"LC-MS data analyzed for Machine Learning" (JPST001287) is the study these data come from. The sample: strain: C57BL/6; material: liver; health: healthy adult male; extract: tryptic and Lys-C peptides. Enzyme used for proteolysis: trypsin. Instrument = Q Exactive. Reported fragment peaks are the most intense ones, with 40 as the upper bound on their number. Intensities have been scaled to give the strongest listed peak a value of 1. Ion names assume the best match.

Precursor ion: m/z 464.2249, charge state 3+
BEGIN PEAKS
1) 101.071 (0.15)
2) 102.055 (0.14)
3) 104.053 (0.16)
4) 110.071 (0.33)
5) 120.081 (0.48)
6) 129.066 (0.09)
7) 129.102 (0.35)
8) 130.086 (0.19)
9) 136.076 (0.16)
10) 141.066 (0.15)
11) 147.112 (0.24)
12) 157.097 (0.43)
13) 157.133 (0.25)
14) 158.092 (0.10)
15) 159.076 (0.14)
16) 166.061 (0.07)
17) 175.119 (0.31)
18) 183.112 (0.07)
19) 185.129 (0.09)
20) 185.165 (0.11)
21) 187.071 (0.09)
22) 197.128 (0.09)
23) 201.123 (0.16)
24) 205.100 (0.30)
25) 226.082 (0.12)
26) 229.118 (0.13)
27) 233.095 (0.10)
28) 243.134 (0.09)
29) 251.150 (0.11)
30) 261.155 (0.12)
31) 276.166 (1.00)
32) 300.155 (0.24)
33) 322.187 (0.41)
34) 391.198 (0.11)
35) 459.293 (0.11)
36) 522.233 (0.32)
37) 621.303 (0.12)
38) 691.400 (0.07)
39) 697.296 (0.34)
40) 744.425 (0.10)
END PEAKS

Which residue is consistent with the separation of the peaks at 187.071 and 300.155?
Delta = 113.084; match: leucine or isoleucine (L/I) (residue mass 113.084).

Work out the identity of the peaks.
175.119: y1, 276.166: y2, 522.233: y4, 621.303: y5, 187.071: b2, 300.155: b3, 158.092: y1-NH3, 159.076: a2, 101.071: imm Q, 102.055: imm E, 104.053: imm M

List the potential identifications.
ADIVENQVMDTR (confidence 99%)

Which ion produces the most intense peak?
m/z 276.166 is identified as y2, representing the last 2 residues (TR), charge 1+.

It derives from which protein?
Glutathione S-transferase Mu 1 (Gstm1, P10649), residues 97 to 108.

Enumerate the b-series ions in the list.
b2 and b3.

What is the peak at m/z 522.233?
The annotation at m/z 522.233 is y4, which stands for the last 4 residues (MDTR), charge 1+.